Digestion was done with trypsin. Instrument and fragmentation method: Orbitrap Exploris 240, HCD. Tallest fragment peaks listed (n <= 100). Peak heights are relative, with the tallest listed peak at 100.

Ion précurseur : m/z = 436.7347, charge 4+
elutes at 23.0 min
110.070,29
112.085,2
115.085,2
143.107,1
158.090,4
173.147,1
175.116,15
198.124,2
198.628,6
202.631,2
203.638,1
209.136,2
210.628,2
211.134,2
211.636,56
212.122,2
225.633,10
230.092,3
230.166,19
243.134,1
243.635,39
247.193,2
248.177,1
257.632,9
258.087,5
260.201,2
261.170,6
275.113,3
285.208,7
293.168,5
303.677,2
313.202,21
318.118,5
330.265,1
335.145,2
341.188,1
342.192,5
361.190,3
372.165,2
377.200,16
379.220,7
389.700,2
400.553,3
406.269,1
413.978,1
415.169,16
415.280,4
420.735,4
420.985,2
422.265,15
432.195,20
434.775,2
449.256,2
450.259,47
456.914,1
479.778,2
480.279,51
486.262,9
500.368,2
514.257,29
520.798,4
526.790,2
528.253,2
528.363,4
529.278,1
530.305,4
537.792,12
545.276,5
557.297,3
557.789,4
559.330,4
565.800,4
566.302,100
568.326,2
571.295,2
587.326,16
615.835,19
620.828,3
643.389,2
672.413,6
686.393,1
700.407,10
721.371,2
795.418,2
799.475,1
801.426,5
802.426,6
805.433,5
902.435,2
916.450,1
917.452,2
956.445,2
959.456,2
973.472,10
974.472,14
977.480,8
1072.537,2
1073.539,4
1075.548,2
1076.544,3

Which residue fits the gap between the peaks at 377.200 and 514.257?
The distance between the peaks is 137.057, which fits the residue mass of histidine (H), 137.059.

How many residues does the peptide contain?
It has 11 residues.

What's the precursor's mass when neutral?
By the relation M = (m/z − 1.00728) × 4, M is 1742.910 Da.

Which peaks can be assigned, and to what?
y1 175.116
y2 335.145
y3 432.195
y4 545.276
y6 2+ 480.279
y7 2+ 537.792
y8 2+ 566.302
y9 2+ 615.835
b1 377.200
b2 514.257
b2 2+ 257.632
b7 3+ 400.553
y1-NH3 158.090
y2-NH3 318.118
y3-NH3 415.169
y4-NH3 528.253
y7-NH3 2+ 529.278
y8-H2O 2+ 557.297
y8-NH3 2+ 557.789
b2-CH4SO 450.259
b5-CH4SO 721.371
a2 486.262
precursor-CH4SO 4+ 420.735
int. PC[+57.0215]-CO 230.092
int. PC[+57.0215] 258.087
int. GK[+229.1629] 415.280
int. GK[+229.1629]L 528.363
int. DGK[+229.1629] 530.305
int. GDGK[+229.1629] 587.326
int. DGK[+229.1629]L 643.389
imm H 110.070
imm R-NH3 112.085
tag ion 230.166
precursor-CH4SO 4+ 13C 420.985

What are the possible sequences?
[+229.1629]-M[+15.9949]HVGDGK[+229.1629]LPC[+57.0215]R
Reliability: 0.99

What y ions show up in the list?
y1, y2, y3, y4, y6, y7, y8 and y9.